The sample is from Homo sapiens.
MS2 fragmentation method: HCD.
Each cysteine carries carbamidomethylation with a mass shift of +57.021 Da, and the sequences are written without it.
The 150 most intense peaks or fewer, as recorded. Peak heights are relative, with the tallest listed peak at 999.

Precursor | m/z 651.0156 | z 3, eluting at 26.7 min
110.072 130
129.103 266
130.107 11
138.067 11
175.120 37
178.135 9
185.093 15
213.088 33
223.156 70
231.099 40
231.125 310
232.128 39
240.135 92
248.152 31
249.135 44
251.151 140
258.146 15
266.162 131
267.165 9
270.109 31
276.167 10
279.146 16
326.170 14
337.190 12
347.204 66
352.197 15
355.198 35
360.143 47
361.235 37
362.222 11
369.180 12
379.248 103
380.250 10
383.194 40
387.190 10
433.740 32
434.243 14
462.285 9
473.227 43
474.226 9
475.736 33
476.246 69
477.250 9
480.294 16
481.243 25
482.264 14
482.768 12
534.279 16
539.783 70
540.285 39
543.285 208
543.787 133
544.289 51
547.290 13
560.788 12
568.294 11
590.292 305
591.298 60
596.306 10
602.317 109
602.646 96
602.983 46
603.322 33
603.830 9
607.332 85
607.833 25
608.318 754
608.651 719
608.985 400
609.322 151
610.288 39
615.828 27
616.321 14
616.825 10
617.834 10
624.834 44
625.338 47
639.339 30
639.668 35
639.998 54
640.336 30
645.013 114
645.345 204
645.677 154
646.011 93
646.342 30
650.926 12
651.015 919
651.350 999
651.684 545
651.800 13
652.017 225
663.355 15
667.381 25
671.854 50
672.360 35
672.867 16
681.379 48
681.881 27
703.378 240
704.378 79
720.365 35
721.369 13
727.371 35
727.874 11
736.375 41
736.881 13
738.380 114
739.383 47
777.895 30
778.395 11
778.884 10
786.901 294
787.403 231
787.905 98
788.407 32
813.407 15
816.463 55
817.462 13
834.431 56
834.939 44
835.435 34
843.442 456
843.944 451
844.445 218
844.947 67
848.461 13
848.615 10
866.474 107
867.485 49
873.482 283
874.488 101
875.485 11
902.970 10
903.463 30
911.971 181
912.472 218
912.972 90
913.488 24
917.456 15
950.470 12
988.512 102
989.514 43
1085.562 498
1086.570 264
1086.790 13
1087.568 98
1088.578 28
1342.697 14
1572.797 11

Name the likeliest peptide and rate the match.
  KHLTEEKPDGLINEATR [very high, 99%]

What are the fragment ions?
651.350,precursor+++ M+1
651.015,precursor+++
608.318,y16+++
608.651,y16+++ M+1
651.684,precursor+++ M+2
1085.562,y10+
843.442,y15++
843.944,y15++ M+1
608.985,y16+++ M+2
590.292,y5+
786.901,y14++
873.482,y8+
1086.570,y10+ M+1
703.378,y6+
787.403,y14++ M+1
652.017,precursor+++ M+3
844.445,y15++ M+2
912.472,y16++ M+1
543.285,y10++
645.345,precursor-NH3+++
911.971,y16++
645.677,precursor-NH3+++ M+1
609.322,y16+++ M+3
251.151,HL internal
543.787,y10++ M+1
266.162,b2+
110.072,imm(H)
645.013,precursor-H2O+++
738.380,b6+
866.474,b7+
379.248,b3+
988.512,y9+
874.488,y8+ M+1
1087.568,y10+ M+2
787.905,y14++ M+2
646.011,precursor-NH3+++ M+2
240.135,EK-H2O internal
912.972,y16++ M+2
607.332,y11++
704.378,y6+ M+1
223.156,HL-CO internal
539.783,b9++
476.246,y4+
844.947,y15++ M+3
347.204,y3+
591.298,y5+ M+1
834.431,y15-H2O++
816.463,y7+
544.289,y10++ M+2
671.854,y12++
681.379,b12++
360.143,TEE internal
625.338,b11++ M+1
739.383,b6+ M+1
624.834,b11++
249.135,b2-NH3+
834.939,y15-H2O++ M+1
473.227,LTEE internal
989.514,y9+ M+1
736.375,y13++
231.099,TE internal
383.194,PDGL internal
540.285,b9++ M+1
175.120,y1+
361.235,b3-H2O+
720.365,b6-H2O+
727.371,y13-H2O++
355.198,EKP internal
672.360,y12++ M+1
835.435,y15-H2O++ M+2
213.088,PD internal
433.740,b7++
788.407,y14++ M+3
248.152,b2-H2O+
270.109,PDG internal
903.463,y16-NH3++
777.895,y14-H2O++
646.342,precursor-NH3+++ M+3
1088.578,y10+ M+3
681.881,b12++ M+1
615.828,b11-H2O++
607.833,y11++ M+1
481.243,HLTE internal
534.279,y10-H2O++
672.867,y12++ M+2
480.294,b4+
258.146,EK internal
185.093,PD-CO internal
352.197,HLT internal
616.321,b11-NH3++
1342.697,y12+
434.243,b7++ M+1
482.264,b8++
721.369,b6-H2O+ M+1
736.881,y13++ M+1
848.461,b7-H2O+
817.462,y7+ M+1
482.768,b8++ M+1
369.180,EEK-H2O internal
337.190,EKP-H2O internal
1572.797,y14+
875.485,y8+ M+2
362.222,b3-NH3+
568.294,b10++
727.874,y13-H2O++ M+1
778.395,y14-H2O++ M+1
276.167,y2+
387.190,EEK internal
616.825,b11-NH3++ M+1
380.250,b3+ M+1
902.970,y16-H2O++
477.250,y4+ M+1
474.226,LTEE internal M+1
462.285,b4-H2O+
267.165,b2+ M+1